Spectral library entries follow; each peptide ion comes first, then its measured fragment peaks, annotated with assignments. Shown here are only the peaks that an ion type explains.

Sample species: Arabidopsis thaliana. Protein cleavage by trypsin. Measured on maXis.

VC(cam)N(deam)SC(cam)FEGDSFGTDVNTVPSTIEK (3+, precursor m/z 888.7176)
[674.371:100] "y6"
[1332.572:41] "p++"
[988.530:40] "y9"
[773.438:22] "y7"
[874.488:19] "y8"
[898.304:18] "b7"
[769.264:10] "b6"
[1577.551:9] "b14"
[1157.388:8] "b10"
[1304.454:8] "b11"
[882.714:7] "p-H2O+++"
[1202.624:6] "y11"
[1139.375:5] "b10-H2O"
[1286.446:5] "b11-H2O"
[1087.597:5] "y10"
[260.105:4] "b2"
[337.689:4] "y6++"
[485.758:3] "y9-H2O++"
[1360.696:3] "y13"
[276.155:3] "y2"
[528.264:3] "internal-PSTIE"
[462.164:3] "b4"
[622.193:2] "b5"
[577.318:2] "y5"
[745.372:2] "y14-H2O++"
[490.289:2] "y4"
[672.343:2] "y13-NH3++"
[421.169:2] "internal-FGTD"
[656.360:2] "y6-H2O"
Conf.: 95%

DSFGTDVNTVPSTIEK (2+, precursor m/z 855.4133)
[674.370:100] "y6"
[1360.691:26] "y13"
[1036.455:12] "b10"
[988.527:11] "y9"
[937.382:10] "b9"
[773.435:9] "y7"
[874.485:8] "y8"
[407.157:7] "b4"
[1202.627:7] "y11"
[1087.590:7] "y10"
[919.371:7] "b9-H2O"
[315.163:6] "internal-VNT"
[508.201:6] "b5"
Conf.: 99%

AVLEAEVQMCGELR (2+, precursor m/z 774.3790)
[428.216:100] "internal-AEVQ"
[613.315:92] "b6"
[577.275:83] "y5"
[1135.529:78] "y10"
[1064.488:72] "y9"
[836.373:64] "y7"
[1264.558:57] "y11"
[474.269:56] "y4"
[935.446:53] "y8"
[1377.635:42] "y12"
[595.299:40] "b6-H2O"
[413.240:38] "b4"
[484.277:31] "b5"
[818.358:25] "y7-H2O"
Conf.: 99%